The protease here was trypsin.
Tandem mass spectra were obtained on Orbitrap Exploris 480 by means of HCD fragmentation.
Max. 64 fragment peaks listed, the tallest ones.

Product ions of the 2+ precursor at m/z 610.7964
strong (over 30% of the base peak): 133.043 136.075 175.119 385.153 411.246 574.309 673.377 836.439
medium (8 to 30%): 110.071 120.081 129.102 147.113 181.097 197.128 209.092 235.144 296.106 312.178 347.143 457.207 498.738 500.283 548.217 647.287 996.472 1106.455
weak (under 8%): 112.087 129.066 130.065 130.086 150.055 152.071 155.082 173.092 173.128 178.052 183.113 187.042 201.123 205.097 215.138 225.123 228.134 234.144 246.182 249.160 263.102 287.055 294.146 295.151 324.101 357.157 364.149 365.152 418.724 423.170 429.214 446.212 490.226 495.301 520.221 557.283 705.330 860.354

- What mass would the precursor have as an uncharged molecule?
  Neutral mass = 2 × (m/z − 1.00728) = 1219.578 Da.

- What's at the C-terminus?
  Arginine (R).

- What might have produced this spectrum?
  (-17.03)-QIC(+57.02)YVYVHR (99%)

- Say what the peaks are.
  175.12 -> y1+, 312.18 -> y2+, 411.25 -> y3+, 574.31 -> y4+, 673.38 -> y5+, 836.44 -> y6+, 418.72 -> y6++, 996.47 -> y7+, 498.74 -> y7++, 225.12 -> b2+, 385.15 -> b3+, 548.22 -> b4+, 647.29 -> b5+, 295.15 -> y2-NH3+, 557.28 -> y4-NH3+, 490.23 -> y7-NH3++, 197.13 -> a2+, 357.16 -> a3+, 520.22 -> a4+, 296.11 -> C(+57.02)Y-CO internal, 324.10 -> C(+57.02)Y internal, 423.17 -> C(+57.02)YV internal, 110.07 -> imm H, 112.09 -> imm R-NH3, 133.04 -> imm C(cam), 136.08 -> imm Y

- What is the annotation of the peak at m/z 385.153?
  Assignment for m/z 385.153: b3+, i.e. the first 3 residues (QIC), charge 1+.

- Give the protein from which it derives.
  TPX2 central domain-containing protein (HID58_050296, A0ABQ8A5R5, Brassica napus), residues 593 to 601; it is shared, with other genes numbering 4.